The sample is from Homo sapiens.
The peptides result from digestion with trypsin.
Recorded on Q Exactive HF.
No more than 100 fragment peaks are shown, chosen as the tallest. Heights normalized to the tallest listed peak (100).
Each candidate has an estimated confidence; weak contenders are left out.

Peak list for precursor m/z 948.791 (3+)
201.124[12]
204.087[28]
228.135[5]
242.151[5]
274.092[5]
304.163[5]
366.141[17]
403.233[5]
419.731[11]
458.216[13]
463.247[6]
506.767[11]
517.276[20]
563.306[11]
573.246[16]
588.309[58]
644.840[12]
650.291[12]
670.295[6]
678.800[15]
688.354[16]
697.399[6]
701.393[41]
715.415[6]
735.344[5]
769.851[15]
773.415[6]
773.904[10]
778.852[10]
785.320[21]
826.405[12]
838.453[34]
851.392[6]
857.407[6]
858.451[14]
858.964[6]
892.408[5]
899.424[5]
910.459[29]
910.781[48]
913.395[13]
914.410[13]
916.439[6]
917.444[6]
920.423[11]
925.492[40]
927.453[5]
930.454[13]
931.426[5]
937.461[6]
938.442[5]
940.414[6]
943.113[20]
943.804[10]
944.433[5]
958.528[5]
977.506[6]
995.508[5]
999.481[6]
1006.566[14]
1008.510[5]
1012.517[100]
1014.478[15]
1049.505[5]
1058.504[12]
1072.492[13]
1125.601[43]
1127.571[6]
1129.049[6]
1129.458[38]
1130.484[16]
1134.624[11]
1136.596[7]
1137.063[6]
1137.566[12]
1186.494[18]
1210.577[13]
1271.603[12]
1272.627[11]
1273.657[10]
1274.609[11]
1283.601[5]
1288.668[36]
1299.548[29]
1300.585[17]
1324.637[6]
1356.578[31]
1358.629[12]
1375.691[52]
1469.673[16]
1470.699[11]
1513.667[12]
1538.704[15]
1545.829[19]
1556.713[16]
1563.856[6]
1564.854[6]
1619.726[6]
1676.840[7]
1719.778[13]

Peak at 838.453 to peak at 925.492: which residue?
Gap: 87.039 | Match: serine (S) | Residue mass: 87.032

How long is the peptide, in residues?
Number of residues: 25.

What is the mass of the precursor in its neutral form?
Applying (m/z − 1.00728) × 3 yields 2843.351 Da.

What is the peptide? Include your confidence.
N[+0.9840]WRDPDQTDGLGLSYLSSHIANVER - 90%

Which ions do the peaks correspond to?
int. LS at 201.124 | int. GLG at 228.135 | y2 at 304.163 | y3 at 403.233 | y7 2+ at 419.731 | b3 at 458.216 | y8 2+ at 463.247 | y9 2+ at 506.767 | y4 at 517.276 | y10 2+ at 563.306 | b4 at 573.246 | y5 at 588.309 | y11 2+ at 644.840 | b11 2+ at 650.291 | b5 at 670.295 | b12 2+ at 678.800 | y12 2+ at 688.354 | y6 at 701.393 | b13 2+ at 735.344 | b14-H2O 2+ at 769.851 | y14 2+ at 773.415 | b14 2+ at 778.852 | b6 at 785.320 | y7 at 838.453 | b15-H2O 2+ at 851.392 | y16 2+ at 858.451 | b7 at 913.395 | y8 at 925.492 | precursor-NH3 3+ at 943.113 | y9-NH3 at 995.508 | y9 at 1012.517 | b19 2+ at 1072.492 | y10 at 1125.601 | y21-H2O 2+ at 1127.571 | b20 2+ at 1129.049 | b9 at 1129.458 | b10 at 1186.494 | y11 at 1288.668 | b11 at 1299.548 | b12 at 1356.578 | y12 at 1375.691 | b13 at 1469.673 | b14-H2O at 1538.704 | y14 at 1545.829 | b14 at 1556.713 | b15 at 1719.778

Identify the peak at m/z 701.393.
Ion y6 is the peak at m/z 701.393: the last 6 residues (IANVER), charge 1+.

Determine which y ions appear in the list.
y2, y3, y4, y5, y6, y7, y8, y9, y10, y11, y12, y14 and y16.

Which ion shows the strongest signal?
At m/z 1012.517: y9, corresponding to the last 9 residues (SSHIANVER), charge 1+.